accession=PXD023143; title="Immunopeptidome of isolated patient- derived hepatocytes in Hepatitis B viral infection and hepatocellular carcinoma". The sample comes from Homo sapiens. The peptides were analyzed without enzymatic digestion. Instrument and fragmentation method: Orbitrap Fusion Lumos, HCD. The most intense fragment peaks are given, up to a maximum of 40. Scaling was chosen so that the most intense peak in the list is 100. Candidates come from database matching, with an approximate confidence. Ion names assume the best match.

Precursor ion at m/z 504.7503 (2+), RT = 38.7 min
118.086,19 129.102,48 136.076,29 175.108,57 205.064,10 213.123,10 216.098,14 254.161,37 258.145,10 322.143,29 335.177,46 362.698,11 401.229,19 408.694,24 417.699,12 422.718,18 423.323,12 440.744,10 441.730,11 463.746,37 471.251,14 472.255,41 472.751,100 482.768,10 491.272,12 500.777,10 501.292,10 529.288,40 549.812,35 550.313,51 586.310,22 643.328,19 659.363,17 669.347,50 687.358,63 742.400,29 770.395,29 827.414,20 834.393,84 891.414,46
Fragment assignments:
  118.086 y1+ +V
  175.108 y2+ +G
  322.143 y3+ +M(+15.99)
  254.161 b2+ +RP
  401.229 b3+ +F
  529.288 b4+ +Q
  586.310 b5+ +G
  687.358 b6+ +T
  834.393 b7+ +M(+15.99)
  417.699 b7++
  891.414 b8+ +G
  258.145 y3-CH4SO+
  669.347 b6-H2O+
  335.177 b6-H2O++
  770.395 b7-CH4SO+
  408.694 b7-H2O++
  827.414 b8-CH4SO+
  501.292 a4+
  659.363 a6+
  472.751 p-CH4SO++
  205.064 internal M(+15.99)G
Ranking:
1. RPFQGTM(+15.99)GV | very high, 99%
Mods: oxidation on M7
Elemental formula: C43H69N13O13S
Calculated monoisotopic mass: 1007.4859 Da
Matched intensity: 64%
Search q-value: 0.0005
Measured neutral mass: 1007.486 Da
Order taken from the database: R1-P2